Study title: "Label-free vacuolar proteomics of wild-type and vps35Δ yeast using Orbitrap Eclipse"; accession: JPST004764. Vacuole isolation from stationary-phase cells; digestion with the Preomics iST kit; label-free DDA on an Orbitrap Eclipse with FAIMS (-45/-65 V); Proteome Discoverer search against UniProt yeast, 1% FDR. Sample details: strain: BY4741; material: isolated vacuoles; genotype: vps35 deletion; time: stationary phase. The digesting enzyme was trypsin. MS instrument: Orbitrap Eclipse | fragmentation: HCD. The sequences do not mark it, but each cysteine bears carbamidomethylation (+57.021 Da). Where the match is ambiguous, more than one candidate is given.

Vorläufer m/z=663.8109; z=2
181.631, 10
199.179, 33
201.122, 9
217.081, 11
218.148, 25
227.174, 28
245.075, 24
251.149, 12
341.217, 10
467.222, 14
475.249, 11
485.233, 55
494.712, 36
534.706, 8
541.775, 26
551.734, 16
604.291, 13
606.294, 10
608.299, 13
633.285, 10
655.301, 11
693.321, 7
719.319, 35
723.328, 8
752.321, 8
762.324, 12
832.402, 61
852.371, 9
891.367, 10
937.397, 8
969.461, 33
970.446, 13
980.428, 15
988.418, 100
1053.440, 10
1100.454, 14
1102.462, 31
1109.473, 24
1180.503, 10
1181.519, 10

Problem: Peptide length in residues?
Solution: It has 11 residues.

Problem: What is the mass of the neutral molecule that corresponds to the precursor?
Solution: 1325.607 Da. Working: subtract the proton mass 1.00728 from the m/z, then multiply by 2.

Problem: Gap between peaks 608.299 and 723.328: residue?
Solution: A gap of 115.029 fits aspartate (D), residue mass 115.027.

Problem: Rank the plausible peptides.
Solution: DELHLDEQEAK (firm)

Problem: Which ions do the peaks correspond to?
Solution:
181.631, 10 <n/a>
199.179, 33 <n/a>
201.122, 9 <y2-NH3+>
217.081, 11 <a2+>
218.148, 25 <y2+>
227.174, 28 <n/a>
245.075, 24 <b2+>
251.149, 12 <internal LH>
341.217, 10 <n/a>
467.222, 14 <n/a>
475.249, 11 <y4+>
485.233, 55 <y8++>
494.712, 36 <n/a>
534.706, 8 <n/a>
541.775, 26 <y9++>
551.734, 16 <n/a>
604.291, 13 <y5+>
606.294, 10 <y10++>
608.299, 13 <b5+>
633.285, 10 <n/a>
655.301, 11 <precursor-NH3++>
693.321, 7 <n/a>
719.319, 35 <y6+>
723.328, 8 <b6+>
752.321, 8 <n/a>
762.324, 12 <n/a>
832.402, 61 <y7+>
852.371, 9 <b7+>
891.367, 10 <n/a>
937.397, 8 <n/a>
969.461, 33 <y8+>
970.446, 13 <n/a>
980.428, 15 <b8+>
988.418, 100 <n/a>
1053.440, 10 <n/a>
1100.454, 14 <n/a>
1102.462, 31 <n/a>
1109.473, 24 <b9+>
1180.503, 10 <b10+>
1181.519, 10 <n/a>

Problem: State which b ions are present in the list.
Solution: b2, b5, b6, b7, b8, b9 and b10.

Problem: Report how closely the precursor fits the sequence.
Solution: Against the calculated m/z of 663.8122, the error is -2.0 ppm.